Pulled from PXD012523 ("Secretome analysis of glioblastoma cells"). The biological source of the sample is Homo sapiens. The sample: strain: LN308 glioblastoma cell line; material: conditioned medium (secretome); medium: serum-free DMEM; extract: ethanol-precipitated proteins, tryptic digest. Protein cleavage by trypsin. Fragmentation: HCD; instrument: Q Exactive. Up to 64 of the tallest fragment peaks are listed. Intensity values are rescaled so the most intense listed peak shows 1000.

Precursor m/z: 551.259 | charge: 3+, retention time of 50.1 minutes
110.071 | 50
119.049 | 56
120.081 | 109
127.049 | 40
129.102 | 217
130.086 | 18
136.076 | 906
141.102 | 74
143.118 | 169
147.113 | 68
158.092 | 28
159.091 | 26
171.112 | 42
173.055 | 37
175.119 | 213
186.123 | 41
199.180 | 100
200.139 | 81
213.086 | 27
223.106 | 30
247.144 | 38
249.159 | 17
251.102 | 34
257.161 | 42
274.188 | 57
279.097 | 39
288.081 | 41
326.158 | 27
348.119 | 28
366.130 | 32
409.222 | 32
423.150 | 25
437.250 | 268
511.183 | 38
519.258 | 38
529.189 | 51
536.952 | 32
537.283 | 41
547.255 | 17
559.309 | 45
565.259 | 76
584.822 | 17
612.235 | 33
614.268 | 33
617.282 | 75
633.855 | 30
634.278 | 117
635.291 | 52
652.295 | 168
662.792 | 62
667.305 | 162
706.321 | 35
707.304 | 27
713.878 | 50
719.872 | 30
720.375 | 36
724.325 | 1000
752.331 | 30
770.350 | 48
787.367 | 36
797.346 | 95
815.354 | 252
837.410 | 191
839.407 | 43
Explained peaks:
y1 +R: 175.119
y2 +V: 274.188
y3 +Y: 437.250
y5 +DD: 667.305
y6 +G: 724.325
y7 +L: 837.410
b1 +(cam)-K: 186.123
b4 +TYD: 565.259
b5 +S: 652.295
b6 +Y: 815.354
y1-NH3: 158.092
y2-NH3: 257.161
y6-H2O: 706.321
y6-NH3: 707.304
b4-H2O: 547.255
b5-H2O: 634.278
b6-H2O: 797.346
internal LG-CO: 143.118
internal LG: 171.112
internal GD: 173.055
internal SY-CO: 223.106
internal SY: 251.102
internal YD: 279.097
internal GDD: 288.081
internal YDS-H2O: 348.119
internal YDS: 366.130
internal YDSY: 529.189
immonium Y: 136.076
What it could be:
  (cam)-KTYDSYLGDDYVR | 0.65
  K(cam)TYDSYLGDDYVR | 0.10
  KTYD(cam)SYLGDDYVR | 0.05
  something else | 0.20